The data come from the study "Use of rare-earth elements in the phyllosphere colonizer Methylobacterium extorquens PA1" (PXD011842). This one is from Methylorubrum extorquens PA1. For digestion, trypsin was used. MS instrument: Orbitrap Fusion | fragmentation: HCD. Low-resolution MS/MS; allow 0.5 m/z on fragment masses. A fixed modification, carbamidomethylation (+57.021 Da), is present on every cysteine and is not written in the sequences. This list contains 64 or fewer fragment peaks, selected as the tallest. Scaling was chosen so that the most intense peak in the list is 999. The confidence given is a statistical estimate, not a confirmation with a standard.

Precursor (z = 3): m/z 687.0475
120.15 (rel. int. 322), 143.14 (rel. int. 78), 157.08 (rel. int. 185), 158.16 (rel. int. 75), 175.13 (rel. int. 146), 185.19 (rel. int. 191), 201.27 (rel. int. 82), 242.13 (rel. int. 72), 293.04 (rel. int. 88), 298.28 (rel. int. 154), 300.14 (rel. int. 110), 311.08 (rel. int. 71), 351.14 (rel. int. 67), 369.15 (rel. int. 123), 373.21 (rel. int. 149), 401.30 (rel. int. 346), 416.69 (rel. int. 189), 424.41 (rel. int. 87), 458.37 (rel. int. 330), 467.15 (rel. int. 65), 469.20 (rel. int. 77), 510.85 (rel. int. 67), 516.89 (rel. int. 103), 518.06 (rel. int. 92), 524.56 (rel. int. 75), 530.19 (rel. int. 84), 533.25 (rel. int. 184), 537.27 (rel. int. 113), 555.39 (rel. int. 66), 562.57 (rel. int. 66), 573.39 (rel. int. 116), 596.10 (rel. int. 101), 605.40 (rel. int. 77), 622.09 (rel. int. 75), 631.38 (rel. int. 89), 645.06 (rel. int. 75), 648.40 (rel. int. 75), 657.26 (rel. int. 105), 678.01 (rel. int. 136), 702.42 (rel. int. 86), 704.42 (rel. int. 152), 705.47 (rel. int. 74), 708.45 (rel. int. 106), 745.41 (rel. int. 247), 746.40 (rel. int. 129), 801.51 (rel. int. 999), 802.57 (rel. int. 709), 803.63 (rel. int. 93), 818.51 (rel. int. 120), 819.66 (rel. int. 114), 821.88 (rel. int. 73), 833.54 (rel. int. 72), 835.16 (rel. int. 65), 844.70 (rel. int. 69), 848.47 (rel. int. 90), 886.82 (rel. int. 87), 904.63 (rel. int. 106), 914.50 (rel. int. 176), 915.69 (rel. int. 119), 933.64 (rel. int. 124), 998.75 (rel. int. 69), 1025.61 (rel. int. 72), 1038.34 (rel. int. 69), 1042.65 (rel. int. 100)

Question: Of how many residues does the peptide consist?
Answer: A total of 19 residues.

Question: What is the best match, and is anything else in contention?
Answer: AILASVYEGLQLPMDLGLR [very strong, 99%]

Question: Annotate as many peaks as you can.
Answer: 801.51 (y7), 401.30 (y7(2+)), 458.37 (y4), 185.19 (b2), 157.08 (y1-H2O or a2), 914.50 (y8), 298.28 (b3), 704.42 (y6), 175.13 (y1), 915.69 (y8 iso1), 573.39 (y5), 904.63 (b9), 1042.65 (y9), 886.82 (b17(2+)), 424.41 (b8(2+)), 705.47 (y6 iso1), 1025.61 (y9-NH3)

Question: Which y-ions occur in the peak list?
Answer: y1, y4, y5, y6, y7, y8 and y9.